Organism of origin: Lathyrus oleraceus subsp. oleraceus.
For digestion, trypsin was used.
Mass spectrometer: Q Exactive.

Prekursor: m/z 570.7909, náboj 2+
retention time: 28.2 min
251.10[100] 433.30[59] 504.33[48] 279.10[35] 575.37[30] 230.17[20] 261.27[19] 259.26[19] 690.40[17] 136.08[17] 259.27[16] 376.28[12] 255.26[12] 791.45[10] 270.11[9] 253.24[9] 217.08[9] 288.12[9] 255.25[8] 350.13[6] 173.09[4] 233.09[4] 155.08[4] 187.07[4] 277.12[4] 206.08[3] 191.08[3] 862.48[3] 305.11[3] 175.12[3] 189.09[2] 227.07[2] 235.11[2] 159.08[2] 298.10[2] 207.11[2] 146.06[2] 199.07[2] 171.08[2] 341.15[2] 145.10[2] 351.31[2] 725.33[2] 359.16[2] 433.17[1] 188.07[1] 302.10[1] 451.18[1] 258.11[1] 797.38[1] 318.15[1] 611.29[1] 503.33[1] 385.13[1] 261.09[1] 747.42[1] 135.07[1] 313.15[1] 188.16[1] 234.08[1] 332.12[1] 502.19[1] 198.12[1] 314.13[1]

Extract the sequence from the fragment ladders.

Precursor m/z 570.7909 at 2+ works out to 1139.567 Da neutral mass.

y fragments, read from the C-terminus, starting with one water and one proton (19.018):
y1 376.28: +357.26 = K(+229.16)
y2 433.30: +57.02 = G
y3 504.33: +71.03 = A
y4 575.37: +71.04 = A
y5 690.40: +115.03 = D
y6 791.45: +101.05 = T
y7 862.48: +71.03 = A
Remainder from the last y ion to MH+: 278.09 = possibly D + Y, or F + M, or M + M(+15.99) (order not shown)

From a start of one proton (1.007), the b ions read from the N-terminal end:
b2 279.10: +278.09 = possibly D + Y, or F + M, or M + M(+15.99) (order not shown)
b3 350.13: +71.03 = A
b4 451.18: +101.05 = T

From these steps alone: (278.09 Da)ATDAAGK[TMT6plex].

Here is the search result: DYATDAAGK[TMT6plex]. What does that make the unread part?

278.09 = DY (calculated 278.090)
The whole peptide comes to 1139.566 Da, against 1139.567 measured.

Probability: 99%
Identified fragments:
ion	m/z
imm Y	136.08
int(AT-CO)	145.10
int(AT-H2O)	155.08
int(DA-CO)	159.08
int(AT)	173.09
int(DA)	187.07
int(TD-CO)	189.09
int(TD-H2O)	199.07
int(YA-CO)	207.11
int(TD)	217.08
intact tag	230.17
int(YA)	235.11
a2	251.10
int(DAA)	258.11
b2-H2O	261.09
int(ATD-H2O)	270.11
b2	279.10
int(ATD)	288.12
b3-H2O	332.12
b3	350.13
int(ATDA)	359.16
y1	376.28
b4-H2O	433.17
y2	433.30
b4	451.18
y3	504.33
y4	575.37
y5	690.40
y6	791.45
y7	862.48